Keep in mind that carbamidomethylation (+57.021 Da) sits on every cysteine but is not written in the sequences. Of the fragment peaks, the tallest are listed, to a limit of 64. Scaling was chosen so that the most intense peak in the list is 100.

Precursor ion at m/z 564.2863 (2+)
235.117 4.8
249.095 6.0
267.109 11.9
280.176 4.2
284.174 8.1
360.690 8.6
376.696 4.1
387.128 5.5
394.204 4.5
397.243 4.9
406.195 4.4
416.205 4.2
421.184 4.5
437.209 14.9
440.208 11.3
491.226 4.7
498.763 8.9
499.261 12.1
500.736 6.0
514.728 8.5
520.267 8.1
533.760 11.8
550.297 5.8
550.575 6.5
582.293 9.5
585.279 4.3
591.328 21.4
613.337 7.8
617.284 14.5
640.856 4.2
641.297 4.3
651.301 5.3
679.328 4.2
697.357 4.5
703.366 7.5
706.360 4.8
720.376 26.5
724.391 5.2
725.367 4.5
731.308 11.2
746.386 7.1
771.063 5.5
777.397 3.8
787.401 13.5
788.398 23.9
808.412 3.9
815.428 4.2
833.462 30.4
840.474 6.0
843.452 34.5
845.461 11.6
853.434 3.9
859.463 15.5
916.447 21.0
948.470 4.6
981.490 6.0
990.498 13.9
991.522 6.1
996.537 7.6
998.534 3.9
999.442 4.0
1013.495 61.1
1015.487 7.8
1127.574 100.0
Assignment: MYIEHGIHK (confidence 99%)
PTMs: none
Elemental formula: C51H78N14O13S
Backbone bonds with an ion: 7 of 8
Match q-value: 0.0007
Protein's organism: Mus musculus
Observed mass: 1126.558 Da
Order not shown by the fragments: H5-G6
Peak assignments: 284.174 is y(2)+ +HK, 591.328 is y(5)+ +HGI, 720.376 is y(6)+ +E, 360.690 is y(6)++, 833.462 is y(7)+ +I, 996.537 is y(8)+ +Y, 498.763 is y(8)++, 731.308 is b(6)+, 491.226 is b(8)++ +IH, 267.109 is a(2)+

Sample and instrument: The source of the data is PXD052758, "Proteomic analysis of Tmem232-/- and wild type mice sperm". The sample was sourced from Mus musculus. Experimental condition: material: sperm from caudal epididymis; time: 8 weeks old; multiplexed genotypes: Tmem232 knockout and wild type. The peptides come from proteins digested with trypsin. Instrument for these spectra: timsTOF Pro. Where isotope peaks gave a fragment's charge, it was converted to its singly charged m/z.